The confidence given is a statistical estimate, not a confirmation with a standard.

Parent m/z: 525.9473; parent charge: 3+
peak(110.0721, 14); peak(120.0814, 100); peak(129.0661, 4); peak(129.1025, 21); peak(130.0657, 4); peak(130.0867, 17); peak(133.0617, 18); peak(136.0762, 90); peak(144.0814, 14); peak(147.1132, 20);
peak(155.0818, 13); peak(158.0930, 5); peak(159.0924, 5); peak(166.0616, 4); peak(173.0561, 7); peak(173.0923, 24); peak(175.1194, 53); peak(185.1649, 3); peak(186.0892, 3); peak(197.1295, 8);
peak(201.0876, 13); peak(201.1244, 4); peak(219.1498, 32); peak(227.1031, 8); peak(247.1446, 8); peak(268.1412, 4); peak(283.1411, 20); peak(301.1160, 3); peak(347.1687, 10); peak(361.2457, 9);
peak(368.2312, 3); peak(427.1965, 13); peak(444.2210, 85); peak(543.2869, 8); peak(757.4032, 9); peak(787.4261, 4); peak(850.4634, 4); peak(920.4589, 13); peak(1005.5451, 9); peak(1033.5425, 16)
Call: FVQRPEYLVPGDR (prob. 99%)
Formula: C72H110N20O20
Monoisotopic mass: 1574.8205 Da
Precursor mass error: -0.3 ppm
Backbone bonds with an ion: 7 of 12
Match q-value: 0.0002
Taxon: Sordaria macrospora
Order not shown by the fragments: F1-V2, Q3-E6, G11-D12
Ion assignments:
120.0814 → imm. F
136.0762 → imm. Y
155.0818 → int PG
158.0930 → y1-NH3
173.0561 → int GD
175.1194 → y1
197.1295 → int VP
219.1498 → a2
227.1031 → int PE
247.1446 → b2
347.1687 → y3
427.1965 → y4-NH3
444.2210 → y4
543.2869 → y5
757.4032 → b6
920.4589 → b7
1033.5425 → b8

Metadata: Organism: Sordaria macrospora. Sample details: material: mycelium, biotin affinity-enriched proteins; medium: Biomalt maize medium. The proteins were cleaved with trypsin. For these measurements the instrument was Q Exactive HF. Peaks come from MaxQuant's processed lists, in which most multiply charged fragments are given as 1+.